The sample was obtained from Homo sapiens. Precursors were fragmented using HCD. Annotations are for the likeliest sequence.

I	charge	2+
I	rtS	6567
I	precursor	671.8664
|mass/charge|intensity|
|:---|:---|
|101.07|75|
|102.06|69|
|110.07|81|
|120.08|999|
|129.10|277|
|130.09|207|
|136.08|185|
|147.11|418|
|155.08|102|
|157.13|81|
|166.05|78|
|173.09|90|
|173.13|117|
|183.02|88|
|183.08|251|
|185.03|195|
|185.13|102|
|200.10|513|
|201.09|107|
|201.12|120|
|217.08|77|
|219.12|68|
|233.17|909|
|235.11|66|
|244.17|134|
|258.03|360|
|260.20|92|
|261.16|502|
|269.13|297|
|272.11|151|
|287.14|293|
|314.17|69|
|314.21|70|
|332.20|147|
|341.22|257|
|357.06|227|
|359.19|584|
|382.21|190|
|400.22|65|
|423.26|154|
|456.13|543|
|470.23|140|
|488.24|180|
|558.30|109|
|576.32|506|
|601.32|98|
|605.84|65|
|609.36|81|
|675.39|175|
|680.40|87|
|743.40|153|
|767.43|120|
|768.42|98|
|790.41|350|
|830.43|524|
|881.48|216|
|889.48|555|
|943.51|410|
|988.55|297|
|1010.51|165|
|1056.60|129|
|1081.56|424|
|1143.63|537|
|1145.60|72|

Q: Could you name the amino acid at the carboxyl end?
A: Lysine, i.e. K.

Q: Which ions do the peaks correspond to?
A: 147.11 [y1], 359.19 [y3], 488.24 [y4], 601.32 [y5], 743.40 [y7], 830.43 [y8], 943.51 [y9], 1056.60 [y10], 1143.63 [y11], 200.10 [b2], 287.14 [b3], 400.22 [b4], 129.10 [y1-H2O], 130.09 [y1-NH3], 470.23 [y4-H2O], 183.08 [b2-NH3], 269.13 [b3-H2O], 382.21 [b4-H2O], 314.17 [int(AIE)], 314.21 [int(SLI)], 101.07 [Q immonium], 102.06 [E immonium]

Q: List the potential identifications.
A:
* AQSLISAAIEPDK (99%)

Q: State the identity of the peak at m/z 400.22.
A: m/z 400.22 is b4: the first 4 residues (AQSL), charge 1+.

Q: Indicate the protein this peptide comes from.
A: Serine/arginine-rich splicing factor 11 (SRSF11, Q05519), residues 229 to 241.

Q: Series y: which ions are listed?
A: y1, y3, y4, y5, y7, y8, y9, y10 and y11.